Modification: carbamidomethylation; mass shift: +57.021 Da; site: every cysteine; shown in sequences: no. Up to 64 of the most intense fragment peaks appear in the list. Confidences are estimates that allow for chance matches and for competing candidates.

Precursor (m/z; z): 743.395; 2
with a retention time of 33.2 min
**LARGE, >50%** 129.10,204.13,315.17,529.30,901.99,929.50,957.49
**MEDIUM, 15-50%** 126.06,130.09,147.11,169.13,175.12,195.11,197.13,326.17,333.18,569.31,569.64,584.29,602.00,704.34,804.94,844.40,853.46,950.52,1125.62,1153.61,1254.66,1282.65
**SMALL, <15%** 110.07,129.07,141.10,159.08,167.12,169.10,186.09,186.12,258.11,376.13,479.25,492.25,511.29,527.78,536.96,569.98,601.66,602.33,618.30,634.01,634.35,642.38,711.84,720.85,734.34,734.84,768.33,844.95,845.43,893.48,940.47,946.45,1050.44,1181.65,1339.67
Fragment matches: y1-18 129.10; y1-17 130.09; y1 147.11; b2 186.09; y2-18 186.12; y2 204.13; y3-18 315.17; internal PVE 326.17; y3 333.18; b8(2+) 479.25; y5-18 511.29; b9(2+) 527.78; y5 529.30; b5 584.29; y6 642.38; b7 844.40; a8 929.50; b8-17 940.47; b8 957.49; a10 1125.62; b10 1153.61; a11 1254.66; b11 1282.65; b12 1339.67
Best match: ANNQRPYLPVEGK
Match probability: 99%
Explained intensity: 53% | Backbone bonds with an ion: 8 of 12 | Source protein: Uncharacterized protein (DPMN_099625, A0A9D4LFZ0) | Species: Dreissena polymorpha | Residues whose order the peaks leave open: A1-N2, N3-R5, P6-Y7

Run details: Species of origin: Dreissena polymorpha. Proteins were subjected to digestion with trypsin. Spectra were acquired on Q Exactive.